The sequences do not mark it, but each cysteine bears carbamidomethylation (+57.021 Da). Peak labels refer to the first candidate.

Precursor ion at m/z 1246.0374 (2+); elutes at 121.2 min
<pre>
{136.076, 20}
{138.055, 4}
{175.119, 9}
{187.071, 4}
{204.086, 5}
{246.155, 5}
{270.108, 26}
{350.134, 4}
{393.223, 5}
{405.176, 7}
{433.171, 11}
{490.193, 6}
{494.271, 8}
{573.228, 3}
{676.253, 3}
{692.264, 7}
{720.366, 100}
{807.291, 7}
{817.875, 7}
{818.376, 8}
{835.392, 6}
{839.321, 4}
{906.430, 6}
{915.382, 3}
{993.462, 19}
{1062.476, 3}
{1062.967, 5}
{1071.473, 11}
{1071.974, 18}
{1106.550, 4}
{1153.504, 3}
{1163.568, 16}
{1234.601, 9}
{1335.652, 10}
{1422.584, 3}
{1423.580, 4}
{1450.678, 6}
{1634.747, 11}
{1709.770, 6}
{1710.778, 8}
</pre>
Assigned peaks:
y1	175.119
y2	246.155
y3	393.223
y4	494.271
y6	720.366
y7	835.392
y8	906.430
y9	993.462
y10	1106.550
y11	1163.568
y12	1234.601
y13	1335.652
y14	1450.678
y16	1709.770
y20^2	1071.473
b2	187.071
b3	350.134
b8	839.321
y15-H2O	1634.747
y15-H2O^2	817.875
y20-H2O^2	1062.476
y20-NH3^2	1062.967
internal-PGD	270.108
internal-YPGD	433.171
internal-W[Oxidation]DTA	490.193
internal-PGDYGW[Oxidation]	692.264
Imm-Y	136.076
y15-H2O^2 iso1	818.376
y20^2 iso1	1071.974
y16 iso1	1710.778
Best match: GEYPGDYGW[Oxidation]DTAGLSADPETFAR (very likely)
Calculated mass: 2490.0612 Da
Mass error: -0.4 ppm
Share of listed intensity explained: 89%
Cleavages seen: 17 of 22
Species: Chlorella vulgaris

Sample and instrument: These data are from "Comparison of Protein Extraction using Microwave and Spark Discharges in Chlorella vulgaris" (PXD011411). Origin (species): Chlorella vulgaris. Proteins were subjected to digestion with trypsin. MS instrument: Q Exactive | fragmentation: HCD.